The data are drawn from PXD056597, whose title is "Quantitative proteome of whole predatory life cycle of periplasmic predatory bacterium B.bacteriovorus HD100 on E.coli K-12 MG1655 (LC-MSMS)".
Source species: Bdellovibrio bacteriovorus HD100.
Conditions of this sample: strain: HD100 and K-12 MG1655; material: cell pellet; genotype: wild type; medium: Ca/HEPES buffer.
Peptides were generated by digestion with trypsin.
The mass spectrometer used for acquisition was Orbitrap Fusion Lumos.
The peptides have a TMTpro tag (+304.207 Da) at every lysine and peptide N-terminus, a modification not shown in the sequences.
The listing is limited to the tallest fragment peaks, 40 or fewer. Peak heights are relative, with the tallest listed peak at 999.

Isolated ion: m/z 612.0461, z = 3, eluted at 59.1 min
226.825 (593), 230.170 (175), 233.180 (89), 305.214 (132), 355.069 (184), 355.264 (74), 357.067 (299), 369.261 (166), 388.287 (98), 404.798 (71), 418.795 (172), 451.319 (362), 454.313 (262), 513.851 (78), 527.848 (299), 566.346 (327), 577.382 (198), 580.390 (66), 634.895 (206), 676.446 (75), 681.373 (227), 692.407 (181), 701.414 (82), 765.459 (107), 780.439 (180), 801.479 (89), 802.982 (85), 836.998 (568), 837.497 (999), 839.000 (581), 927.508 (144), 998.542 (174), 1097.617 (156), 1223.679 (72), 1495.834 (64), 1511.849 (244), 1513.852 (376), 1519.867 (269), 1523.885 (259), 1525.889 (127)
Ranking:
1. KVAFVDDK: 99%
Modified residues: only the fixed ones; Elemental formula: C66[13C]21H143N13[15N]6O22; Monoisotopic mass: 1833.1182 Da; Precursor error: -0.9 ppm; Explained intensity: 36%; Protein: Alkylphosphonate ABC transporter (B9G79_14220, A0A1Z3NAY7); Organism: Bdellovibrio bacteriovorus
Assignments:
451.319: y1
566.346: y2
527.848: b4^2
454.313: b3^2
681.373: y3
634.895: b6^2
577.382: b5^2
692.407: b7^2
780.439: y4
998.542: y6
418.795: b2^2
369.261: b1^2
1097.617: y7
927.508: y5
305.214: intact tag